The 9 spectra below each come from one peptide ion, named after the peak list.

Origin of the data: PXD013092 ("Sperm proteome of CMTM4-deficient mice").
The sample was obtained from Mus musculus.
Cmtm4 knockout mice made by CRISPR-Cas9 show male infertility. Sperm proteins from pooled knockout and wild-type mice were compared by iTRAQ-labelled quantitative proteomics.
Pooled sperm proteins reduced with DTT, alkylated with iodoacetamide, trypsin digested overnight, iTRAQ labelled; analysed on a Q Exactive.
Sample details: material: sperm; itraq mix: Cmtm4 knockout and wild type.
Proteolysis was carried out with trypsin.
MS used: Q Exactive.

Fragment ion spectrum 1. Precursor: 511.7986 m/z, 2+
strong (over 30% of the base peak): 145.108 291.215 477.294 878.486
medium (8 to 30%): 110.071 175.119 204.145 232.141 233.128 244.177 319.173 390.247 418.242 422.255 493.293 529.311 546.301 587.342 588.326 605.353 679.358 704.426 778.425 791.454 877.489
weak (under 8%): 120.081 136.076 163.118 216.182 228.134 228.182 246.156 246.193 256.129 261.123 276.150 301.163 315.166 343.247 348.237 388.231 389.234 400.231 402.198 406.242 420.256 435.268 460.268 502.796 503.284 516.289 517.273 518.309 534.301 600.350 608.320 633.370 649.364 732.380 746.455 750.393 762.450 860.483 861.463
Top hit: (+144.10)-VVADAMK(+144.10) via the M+1 peak
Certainty: high
Peak assignments: {"y_1": 291.215, "y_2": 422.255, "y_3": 493.293, "y_4": 608.320, "y_5": 679.358, "y_6": 778.425, "b_1": 244.177, "b_2": 343.247, "b_4": 529.311, "b_5": 600.350, "a_1": 216.182, "cleaved tag": 145.108}

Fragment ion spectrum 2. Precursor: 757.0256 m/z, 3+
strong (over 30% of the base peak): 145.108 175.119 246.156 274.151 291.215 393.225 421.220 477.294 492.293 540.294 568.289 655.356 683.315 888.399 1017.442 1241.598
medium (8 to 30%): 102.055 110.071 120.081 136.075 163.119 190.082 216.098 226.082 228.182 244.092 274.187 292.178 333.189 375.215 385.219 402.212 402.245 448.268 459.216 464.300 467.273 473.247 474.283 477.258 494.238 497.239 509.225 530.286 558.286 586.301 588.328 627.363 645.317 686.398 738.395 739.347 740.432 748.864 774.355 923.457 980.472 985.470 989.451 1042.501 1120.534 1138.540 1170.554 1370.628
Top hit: (+144.10)-GPC(+57.02)VSENEIGTGGTC(+57.02)QWK(+144.10) via the M+1 peak
Certainty: very high
Peak assignments: {"y_1": 291.215, "y_2": 477.294, "y_6": 923.457, "y_7": 980.472, "y_9": 1138.540, "b_3": 459.216, "b_4": 558.286, "b_5": 645.317, "b_6": 774.355, "b_7": 888.399, "b_8": 1017.442, "y_1-NH3": 274.187, "y_3-NH3": 588.328, "y_9-H2O": 1120.534, "y_12-NH3 2+": 739.347, "a_4": 530.286, "a_8": 989.451, "GTG internal": 216.098, "immonium E": 102.055, "cleaved tag": 145.108}

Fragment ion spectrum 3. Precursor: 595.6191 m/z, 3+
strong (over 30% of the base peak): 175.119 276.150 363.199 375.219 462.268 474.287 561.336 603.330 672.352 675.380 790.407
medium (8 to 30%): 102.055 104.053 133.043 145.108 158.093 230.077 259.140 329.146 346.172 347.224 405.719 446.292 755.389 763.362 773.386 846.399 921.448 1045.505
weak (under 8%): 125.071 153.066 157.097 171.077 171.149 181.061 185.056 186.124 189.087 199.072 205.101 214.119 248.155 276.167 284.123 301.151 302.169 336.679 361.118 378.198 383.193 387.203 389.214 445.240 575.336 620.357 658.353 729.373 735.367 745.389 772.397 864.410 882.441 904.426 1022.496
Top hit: (+144.10)-MVVEC(+57.02)TMN(+0.98)NVVSTR
Certainty: very high
Peak assignments: {"y_1": 175.119, "y_2": 276.167, "y_3": 363.199, "y_4": 462.268, "y_5": 561.336, "y_6": 675.380, "y_7": 790.407, "y_8": 921.448, "y_9": 1022.496, "b_1": 276.150, "b_2": 375.219, "b_3": 474.287, "b_4": 603.330, "b_5": 763.362, "b_6": 864.410, "y_1-NH3": 158.093, "y_2-NH3": 259.140, "y_3-NH3": 346.172, "y_4-NH3": 445.240, "y_6-NH3": 658.353, "y_7-H2O": 772.397, "y_7-NH3": 773.386, "y_8-NH3": 904.426, "b_6-H2O": 846.399, "a_1": 248.155, "a_2": 347.224, "a_3": 446.292, "a_4": 575.336, "a_5": 735.367, "ST-H2O internal": 171.077, "NV-CO internal": 186.124, "ST internal": 189.087, "NV internal": 214.119, "N(+0.98)N internal": 230.077, "N(+0.98)NV internal": 329.146, "MN(+0.98)N internal": 361.118, "immonium E": 102.055, "immonium M": 104.053, "immonium C(cam)": 133.043, "cleaved tag": 145.108}

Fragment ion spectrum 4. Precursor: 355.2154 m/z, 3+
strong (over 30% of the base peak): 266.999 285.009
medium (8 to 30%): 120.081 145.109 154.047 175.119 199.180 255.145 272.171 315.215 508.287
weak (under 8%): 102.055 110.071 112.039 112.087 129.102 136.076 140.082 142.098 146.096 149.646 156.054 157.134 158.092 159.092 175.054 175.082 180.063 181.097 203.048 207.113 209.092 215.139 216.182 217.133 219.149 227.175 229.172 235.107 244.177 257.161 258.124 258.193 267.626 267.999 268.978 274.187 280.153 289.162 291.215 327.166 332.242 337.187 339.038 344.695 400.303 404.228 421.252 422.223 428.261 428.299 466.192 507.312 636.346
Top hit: (+144.10)-VAIE(-18.01)PGVPR
Certainty: high
Peak assignments: {"y_1": 175.119, "y_2": 272.171, "y_4": 428.261, "y_6": 636.346, "b_1": 244.177, "b_2": 315.215, "b_3": 428.299, "y_1-NH3": 158.092, "y_2-NH3": 255.145, "y_5-NH3": 508.287, "a_1": 216.182, "a_3": 400.303, "immonium R-NH3": 112.087, "cleaved tag": 145.109}

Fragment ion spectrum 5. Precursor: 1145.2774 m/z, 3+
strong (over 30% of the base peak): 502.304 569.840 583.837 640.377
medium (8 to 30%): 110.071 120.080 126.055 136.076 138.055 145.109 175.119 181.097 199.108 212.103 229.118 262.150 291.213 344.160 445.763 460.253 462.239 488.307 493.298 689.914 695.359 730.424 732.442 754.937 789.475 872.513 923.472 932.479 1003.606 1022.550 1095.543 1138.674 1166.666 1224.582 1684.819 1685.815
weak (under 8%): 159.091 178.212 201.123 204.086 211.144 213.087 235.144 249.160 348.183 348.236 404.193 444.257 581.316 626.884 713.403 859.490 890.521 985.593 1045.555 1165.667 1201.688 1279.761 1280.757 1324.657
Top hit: (+144.10)-SLDK(+144.10)GTLYIVEQIPTYVEYSDQTNVLR via the M+1 peak
Certainty: very high
Peak assignments: {"y_1": 175.119, "y_6": 730.424, "y_8": 932.479, "y_9": 1095.543, "y_10": 1224.582, "y_14": 1684.819, "b_3": 460.253, "b_4": 732.442, "b_5": 789.475, "b_6": 890.521, "b_6 2+": 445.763, "b_7": 1003.606, "b_7 2+": 502.304, "b_8": 1166.666, "b_8 2+": 583.837, "b_9": 1279.761, "b_9 2+": 640.377, "b_10 2+": 689.914, "y_6-NH3": 713.403, "b_6-H2O": 872.513, "b_7-H2O": 985.593, "b_7-H2O 2+": 493.298, "a_8": 1138.674, "PT-H2O internal": 181.097, "PT internal": 199.108, "LD-CO internal": 201.123, "IP internal": 211.144, "LD internal": 229.118, "immonium Y": 136.076, "cleaved tag": 145.109, "b_9 M+1": 1280.757, "y_14 M+1": 1685.815}

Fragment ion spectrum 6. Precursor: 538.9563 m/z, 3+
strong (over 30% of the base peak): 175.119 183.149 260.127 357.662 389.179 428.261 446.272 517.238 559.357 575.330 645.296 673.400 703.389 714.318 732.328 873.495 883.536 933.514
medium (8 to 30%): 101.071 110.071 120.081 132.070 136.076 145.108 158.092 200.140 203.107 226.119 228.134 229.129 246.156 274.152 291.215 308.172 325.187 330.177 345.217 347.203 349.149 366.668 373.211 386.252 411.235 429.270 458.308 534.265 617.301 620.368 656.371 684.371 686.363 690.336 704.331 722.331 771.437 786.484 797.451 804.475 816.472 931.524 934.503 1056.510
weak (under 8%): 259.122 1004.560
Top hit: (+144.10)-EN(+0.98)QQSPINIVTAR
Certainty: very high
Peak assignments: {"y_1": 175.119, "y_2": 246.156, "y_3": 347.203, "y_4": 446.272, "y_5": 559.357, "y_6": 673.400, "y_7": 786.484, "y_8": 883.536, "b_1": 274.152, "b_2": 389.179, "b_3": 517.238, "b_4": 645.296, "b_5": 732.328, "b_8": 1056.510, "y_1-NH3": 158.092, "y_2-NH3": 229.129, "y_3-NH3": 330.177, "y_4-H2O": 428.261, "y_6-NH3": 656.371, "b_5-H2O": 714.318, "a_4": 617.301, "a_5": 704.331, "IN-CO internal": 200.140, "IN internal": 228.134, "PIN internal": 325.187, "immonium Q": 101.071, "cleaved tag": 145.108}

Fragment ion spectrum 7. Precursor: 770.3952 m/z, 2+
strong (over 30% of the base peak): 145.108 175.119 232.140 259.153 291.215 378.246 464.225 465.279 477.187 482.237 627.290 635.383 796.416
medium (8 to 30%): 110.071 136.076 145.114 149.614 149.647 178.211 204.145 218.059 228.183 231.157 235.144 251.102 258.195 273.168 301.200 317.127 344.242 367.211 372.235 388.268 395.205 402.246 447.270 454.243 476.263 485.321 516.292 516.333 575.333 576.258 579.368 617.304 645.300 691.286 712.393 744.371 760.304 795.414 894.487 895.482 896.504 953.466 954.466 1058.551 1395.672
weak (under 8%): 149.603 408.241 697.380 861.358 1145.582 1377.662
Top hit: (+144.10)-SYSYVC(+57.02)GISSK(+144.10) via the M+1 peak
Certainty: very high
Peak assignments: {"y_1": 291.215, "y_2": 378.246, "y_3": 465.279, "y_5": 635.383, "y_6": 795.414, "y_7": 894.487, "b_1": 232.140, "b_2": 395.205, "b_3": 482.237, "b_4": 645.300, "b_5": 744.371, "y_3-H2O": 447.270, "b_3-H2O": 464.225, "b_4-H2O": 627.290, "a_1": 204.145, "a_2": 367.211, "a_3": 454.243, "a_4": 617.304, "C(+57.02)G internal": 218.059, "YS internal": 251.102, "VC(+57.02)G internal": 317.127, "immonium Y": 136.076, "cleaved tag": 145.108, "y_6 M+1": 796.416}

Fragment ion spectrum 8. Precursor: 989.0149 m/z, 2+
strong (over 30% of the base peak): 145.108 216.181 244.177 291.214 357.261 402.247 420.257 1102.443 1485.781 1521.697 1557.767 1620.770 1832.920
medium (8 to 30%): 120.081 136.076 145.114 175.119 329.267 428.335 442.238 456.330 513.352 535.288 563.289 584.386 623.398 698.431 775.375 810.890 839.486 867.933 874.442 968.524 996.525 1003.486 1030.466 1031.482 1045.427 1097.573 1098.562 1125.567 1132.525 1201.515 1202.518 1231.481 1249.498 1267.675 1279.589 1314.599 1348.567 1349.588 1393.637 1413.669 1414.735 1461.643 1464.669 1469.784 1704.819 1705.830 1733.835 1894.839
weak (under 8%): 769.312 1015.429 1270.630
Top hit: (+144.10)-VLVGANFEEVAFDEK(+144.10) + a sodium ion in place of a proton (+21.982 Da) (site open)
Certainty: high
Peak assignments: {"y_1": 291.214, "y_2": 420.257, "y_3": 535.288, "y_7": 1003.486, "y_8": 1132.525, "y_9": 1279.589, "y_10": 1393.637, "y_11": 1464.669, "y_12": 1521.697, "y_13": 1620.770, "y_13 2+": 810.890, "y_14": 1733.835, "b_1": 244.177, "b_2": 357.261, "b_3": 456.330, "b_4": 513.352, "b_5": 584.386, "b_6": 698.431, "b_9": 1125.567, "b_13": 1557.767, "y_2-H2O": 402.247, "a_1": 216.181, "a_2": 329.267, "a_3": 428.335, "a_9": 1097.573, "immonium F": 120.081, "cleaved tag": 145.108}

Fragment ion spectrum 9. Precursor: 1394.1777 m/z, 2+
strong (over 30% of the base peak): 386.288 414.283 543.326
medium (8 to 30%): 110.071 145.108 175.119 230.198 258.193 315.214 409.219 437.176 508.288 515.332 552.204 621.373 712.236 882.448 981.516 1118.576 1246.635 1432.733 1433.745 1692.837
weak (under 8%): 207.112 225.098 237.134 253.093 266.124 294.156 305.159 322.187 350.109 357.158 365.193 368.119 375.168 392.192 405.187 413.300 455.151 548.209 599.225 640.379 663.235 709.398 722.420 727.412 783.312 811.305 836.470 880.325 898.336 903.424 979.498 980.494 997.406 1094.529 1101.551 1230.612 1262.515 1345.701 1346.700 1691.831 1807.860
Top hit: (+144.10)-LGVEPSHDDC(+57.02)VSVQHVC(+57.02)TIVSFR via the M+2 peak
Certainty: very high
Peak assignments: {"y_1": 175.119, "y_2": 322.187, "y_3": 409.219, "y_4": 508.288, "y_5": 621.373, "y_6": 722.420, "y_7": 882.448, "y_8": 981.516, "y_9": 1118.576, "y_10": 1246.635, "y_11": 1345.701, "y_12": 1432.733, "y_14": 1691.831, "b_1": 258.193, "b_2": 315.214, "b_3": 414.283, "b_4": 543.326, "b_5": 640.379, "b_6": 727.412, "b_8": 979.498, "b_9": 1094.529, "y_2-NH3": 305.159, "y_3-NH3": 392.192, "y_9-NH3": 1101.551, "b_6-H2O": 709.398, "a_1": 230.198, "a_3": 386.288, "a_4": 515.332, "SH internal": 225.098, "HV internal": 237.134, "HD internal": 253.093, "QH internal": 266.124, "C(+57.02)TI-H2O internal": 357.158, "VQH internal": 365.193, "HDD internal": 368.119, "C(+57.02)TI internal": 375.168, "PSHD internal": 437.176, "SHDD internal": 455.151, "PSHDD internal": 552.204, "PSHDDC(+57.02) internal": 712.236, "immonium H": 110.071, "cleaved tag": 145.108, "b_8 M+1": 980.494, "y_11 M+1": 1346.700, "y_12 M+1": 1433.745, "y_14 M+1": 1692.837}